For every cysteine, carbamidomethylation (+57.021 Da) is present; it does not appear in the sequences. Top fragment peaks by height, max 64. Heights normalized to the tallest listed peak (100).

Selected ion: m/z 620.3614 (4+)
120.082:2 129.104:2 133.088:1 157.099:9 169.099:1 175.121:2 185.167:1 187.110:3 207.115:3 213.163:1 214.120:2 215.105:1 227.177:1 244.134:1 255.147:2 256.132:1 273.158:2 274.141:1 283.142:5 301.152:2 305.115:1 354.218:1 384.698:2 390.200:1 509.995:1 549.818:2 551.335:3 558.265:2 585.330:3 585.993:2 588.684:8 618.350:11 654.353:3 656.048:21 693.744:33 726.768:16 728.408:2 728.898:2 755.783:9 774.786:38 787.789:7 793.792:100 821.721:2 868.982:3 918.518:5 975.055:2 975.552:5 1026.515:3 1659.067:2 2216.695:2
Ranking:
1. VGGSVLLVAARPPGFQVREAIWR: confident, 99%
Molecular formula: C114H184N34O28; Precursor error: +5.9 ppm; Intensity explained: 83%; Protein: SLAM family member 8 (SLAMF8, Q9P0V8); Species: Homo sapiens
Ions assigned:
m/z 120.082: imm F
m/z 129.104: a2
m/z 157.099: b2
m/z 169.099: internal SV-H2O
m/z 175.121: y1
m/z 185.167: internal VL-CO
m/z 187.110: internal SV
m/z 213.163: internal VL
m/z 214.120: b3
m/z 227.177: internal LL
m/z 244.134: internal GSV
m/z 273.158: a4
m/z 283.142: b4-H2O
m/z 301.152: b4
m/z 585.330: y15+++
m/z 618.350: y16+++
m/z 656.048: y17+++
m/z 693.744: y18+++
m/z 726.768: y19+++
m/z 728.408: y12++
m/z 755.783: y20+++
m/z 774.786: y21+++
m/z 793.792: y22+++
m/z 868.982: y15-NH3++
m/z 918.518: y16-NH3++
m/z 975.055: y17-NH3++

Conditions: The sample was taken from Homo sapiens. The digesting enzyme was trypsin. Frag. method: HCD.